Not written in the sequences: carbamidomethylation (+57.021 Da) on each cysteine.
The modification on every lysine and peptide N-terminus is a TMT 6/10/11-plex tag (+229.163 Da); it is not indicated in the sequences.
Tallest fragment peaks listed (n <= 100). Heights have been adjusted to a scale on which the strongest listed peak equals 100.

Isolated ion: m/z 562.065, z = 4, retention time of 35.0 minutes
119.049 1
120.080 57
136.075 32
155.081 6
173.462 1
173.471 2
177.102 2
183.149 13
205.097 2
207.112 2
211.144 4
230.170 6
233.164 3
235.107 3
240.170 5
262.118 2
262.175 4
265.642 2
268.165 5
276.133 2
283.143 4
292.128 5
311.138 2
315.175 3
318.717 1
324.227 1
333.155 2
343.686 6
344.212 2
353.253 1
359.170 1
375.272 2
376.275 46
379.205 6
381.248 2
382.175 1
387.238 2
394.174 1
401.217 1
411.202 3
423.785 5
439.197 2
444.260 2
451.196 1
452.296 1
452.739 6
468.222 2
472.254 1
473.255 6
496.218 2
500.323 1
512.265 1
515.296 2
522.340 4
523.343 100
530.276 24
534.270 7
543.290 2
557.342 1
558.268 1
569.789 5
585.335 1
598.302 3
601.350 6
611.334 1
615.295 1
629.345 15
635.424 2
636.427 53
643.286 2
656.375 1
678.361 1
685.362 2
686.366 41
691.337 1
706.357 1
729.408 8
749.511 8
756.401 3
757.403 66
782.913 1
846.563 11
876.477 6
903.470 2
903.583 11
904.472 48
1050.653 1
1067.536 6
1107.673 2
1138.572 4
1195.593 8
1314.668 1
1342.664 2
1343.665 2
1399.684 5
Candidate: NEGVGAFYAGFGPILFK
Match confidence: confident
PTMs: only the fixed ones
Chemical formula: C103[13C]8H163N21[15N]2O26
Calculated monoisotopic mass: 2244.2349 Da
Backbone bonds with an ion: 16 of 16
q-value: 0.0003
Source protein: Putative mitochondrial phosphate carrier protein (CTHT_0005820, G0RY88)
Protein's organism: Chaetomium thermophilum
Residues whose order the peaks leave open: none
Ions assigned: imm. F = 120.08, imm. Y = 136.08, int. GP = 155.08, int. GF-28 = 177.10, int. PI-28 = 183.15, int. GF = 205.10, int. YA-28 = 207.11, int. PI = 211.14, cleaved tag = 230.17, int. YA = 235.11, int. GFG = 262.12, y2^2 = 262.18, int. GPI = 268.17, int. GAF = 276.13, int. FY-28 = 283.14, int. YAG = 292.13, int. FY = 311.14, y3^2 = 318.72, int. PIL = 324.23, int. AGFG = 333.16, b1 = 344.21, int. GFGP = 359.17, y1 = 376.28, int. GPIL = 381.25, int. AFY = 382.18, y5^2 = 423.79, int. GAFY = 439.20, y6^2 = 452.30, b2 = 473.26, b3-18 = 512.27, y2 = 523.34, b3 = 530.28, a4 = 601.35, b4-18 = 611.33, b4 = 629.35, y3 = 636.43, b5 = 686.37, a6 = 729.41, y4 = 749.51, b6 = 757.40, y5 = 846.56, a7 = 876.48, y6 = 903.58, b7 = 904.47, y7 = 1050.65, b8 = 1067.54, y8 = 1107.67, b9 = 1138.57, b10 = 1195.59, a11 = 1314.67, b11 = 1342.66, b11 M+1 = 1343.67, b12 = 1399.68

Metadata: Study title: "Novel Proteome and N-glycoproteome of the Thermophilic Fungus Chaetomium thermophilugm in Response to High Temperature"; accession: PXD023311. Organism of origin: Thermochaetoides thermophila. The sample: strain: CGMCC 3.17990; material: mycelium; medium: CCM medium; time: 3 days growth; temperature: 30, 50 and 55 °C mixed in one TMT set; fraction: 6. The proteins had been digested by trypsin. Fragmentation: HCD; instrument: Q Exactive Plus.